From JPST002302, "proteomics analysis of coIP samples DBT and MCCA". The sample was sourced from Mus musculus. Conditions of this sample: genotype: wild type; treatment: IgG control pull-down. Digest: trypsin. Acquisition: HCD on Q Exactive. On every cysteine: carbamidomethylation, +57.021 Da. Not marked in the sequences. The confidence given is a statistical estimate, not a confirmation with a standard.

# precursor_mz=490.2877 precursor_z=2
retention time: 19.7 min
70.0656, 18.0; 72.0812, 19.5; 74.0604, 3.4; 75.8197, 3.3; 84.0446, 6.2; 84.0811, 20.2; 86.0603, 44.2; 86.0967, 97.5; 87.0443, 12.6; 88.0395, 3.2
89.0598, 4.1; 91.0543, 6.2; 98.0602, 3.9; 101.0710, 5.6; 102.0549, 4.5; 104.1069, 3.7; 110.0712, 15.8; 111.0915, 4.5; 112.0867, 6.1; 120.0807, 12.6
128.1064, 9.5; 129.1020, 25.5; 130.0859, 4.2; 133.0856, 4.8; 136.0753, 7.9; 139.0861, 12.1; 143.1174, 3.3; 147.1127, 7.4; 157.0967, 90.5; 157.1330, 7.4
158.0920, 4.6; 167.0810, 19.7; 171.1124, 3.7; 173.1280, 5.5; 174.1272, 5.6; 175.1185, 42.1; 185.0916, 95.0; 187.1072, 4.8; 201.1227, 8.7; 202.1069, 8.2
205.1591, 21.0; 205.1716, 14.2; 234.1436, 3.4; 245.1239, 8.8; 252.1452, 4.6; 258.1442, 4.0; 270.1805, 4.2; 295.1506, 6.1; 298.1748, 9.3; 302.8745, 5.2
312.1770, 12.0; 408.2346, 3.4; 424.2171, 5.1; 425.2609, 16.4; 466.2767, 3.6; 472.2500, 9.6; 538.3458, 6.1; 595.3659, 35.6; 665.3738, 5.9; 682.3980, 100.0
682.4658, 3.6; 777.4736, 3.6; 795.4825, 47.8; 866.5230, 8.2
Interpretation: [+42.0106]-AALSGLLHR
Posterior probability: 0.85
Alternative assignments: other 0.15
Modified residues: acetylation on the N-terminus | Calculated mass: 978.5611 Da | Precursor error: -0.2 ppm | Intensity explained: 70% | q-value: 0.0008 | Organism: Mus musculus | Observed mass: 978.561 Da
Peak annotations:
70.0656, 18.0 [n/a]; 72.0812, 19.5 [n/a]; 74.0604, 3.4 [n/a]; 75.8197, 3.3 [n/a]; 84.0446, 6.2 [n/a]; 84.0811, 20.2 [n/a]; 86.0603, 44.2 [a1]; 86.0967, 97.5 [L/I immonium]; 87.0443, 12.6 [n/a]; 88.0395, 3.2 [n/a]
89.0598, 4.1 [n/a]; 91.0543, 6.2 [n/a]; 98.0602, 3.9 [n/a]; 101.0710, 5.6 [n/a]; 102.0549, 4.5 [n/a]; 104.1069, 3.7 [n/a]; 110.0712, 15.8 [H immonium]; 111.0915, 4.5 [n/a]; 112.0867, 6.1 [R-NH3 immonium]; 120.0807, 12.6 [n/a]
128.1064, 9.5 [n/a]; 129.1020, 25.5 [n/a]; 130.0859, 4.2 [n/a]; 133.0856, 4.8 [n/a]; 136.0753, 7.9 [n/a]; 139.0861, 12.1 [n/a]; 143.1174, 3.3 [int. GL-CO]; 147.1127, 7.4 [n/a]; 157.0967, 90.5 [a2]; 157.1330, 7.4 [n/a]
158.0920, 4.6 [y1-NH3]; 167.0810, 19.7 [b2-H2O]; 171.1124, 3.7 [int. GL]; 173.1280, 5.5 [int. LS-CO]; 174.1272, 5.6 [n/a]; 175.1185, 42.1 [y1]; 185.0916, 95.0 [b2]; 187.1072, 4.8 [n/a]; 201.1227, 8.7 [int. LS]; 202.1069, 8.2 [n/a]
205.1591, 21.0 [n/a]; 205.1716, 14.2 [n/a]; 234.1436, 3.4 [n/a]; 245.1239, 8.8 [n/a]; 252.1452, 4.6 [n/a]; 258.1442, 4.0 [int. LSG]; 270.1805, 4.2 [a3]; 295.1506, 6.1 [y2-NH3]; 298.1748, 9.3 [b3]; 302.8745, 5.2 [n/a]
312.1770, 12.0 [y2]; 408.2346, 3.4 [y3-NH3]; 424.2171, 5.1 [b5-H2O]; 425.2609, 16.4 [y3]; 466.2767, 3.6 [n/a]; 472.2500, 9.6 [n/a]; 538.3458, 6.1 [y4]; 595.3659, 35.6 [y5]; 665.3738, 5.9 [y6-NH3]; 682.3980, 100.0 [y6]
682.4658, 3.6 [n/a]; 777.4736, 3.6 [y7-H2O]; 795.4825, 47.8 [y7]; 866.5230, 8.2 [y8]